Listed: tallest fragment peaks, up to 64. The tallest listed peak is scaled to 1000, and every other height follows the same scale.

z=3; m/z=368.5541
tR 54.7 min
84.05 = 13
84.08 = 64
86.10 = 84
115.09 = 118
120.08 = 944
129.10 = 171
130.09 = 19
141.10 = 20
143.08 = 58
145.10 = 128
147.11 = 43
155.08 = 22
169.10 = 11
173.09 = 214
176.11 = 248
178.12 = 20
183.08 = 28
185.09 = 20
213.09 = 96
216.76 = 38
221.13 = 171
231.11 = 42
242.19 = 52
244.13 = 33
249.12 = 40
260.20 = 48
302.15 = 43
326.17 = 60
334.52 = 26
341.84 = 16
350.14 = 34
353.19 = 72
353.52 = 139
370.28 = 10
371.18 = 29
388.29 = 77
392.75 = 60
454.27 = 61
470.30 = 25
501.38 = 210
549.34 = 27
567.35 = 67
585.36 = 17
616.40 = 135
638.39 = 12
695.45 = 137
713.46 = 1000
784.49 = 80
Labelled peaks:
- y1, 147.11
- y2, 260.20
- y3, 388.29
- y4, 501.38
- y5, 616.40
- y6, 713.46
- y7, 784.49
- y7^2, 392.75
- b2, 249.12
- y1-H2O, 129.10
- y1-NH3, 130.09
- y2-H2O, 242.19
- y3-H2O, 370.28
- y6-H2O, 695.45
- b2-H2O, 231.11
- b3-H2O, 302.15
- a2, 221.13
- internal-AA-CO, 115.09
- internal-AP-CO, 141.10
- internal-AA, 143.08
- internal-TA-CO, 145.10
- internal-TA-H2O, 155.08
- internal-AP, 169.10
- internal-TA, 173.09
- internal-PD-CO, 185.09
- internal-PD, 213.09
- internal-TAA, 244.13
- internal-PDL, 326.17
- internal-PDLK, 454.27
- internal-DLKL, 470.30
- internal-PDLKL, 567.35
- imm. K-NH3, 84.08
- imm. L/I, 86.10
- imm. F, 120.08
Rank 1: FTAAPDLKLK
Est. probability: 0.99
Modified residues: none; Monoisotopic mass: 1102.6386 Da; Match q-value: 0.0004; Protein match: MORN repeat-containing protein 2 (MORN2, Q502X0); Location: 67-76; Neutral mass: 1102.640 Da

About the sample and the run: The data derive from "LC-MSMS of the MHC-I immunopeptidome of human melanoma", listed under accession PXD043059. The sample was obtained from Homo sapiens. Sample details: extract: MHC class I immunoprecipitated peptides. Protease treatment was omitted before the peptides were measured. These spectra were measured on orbitrap.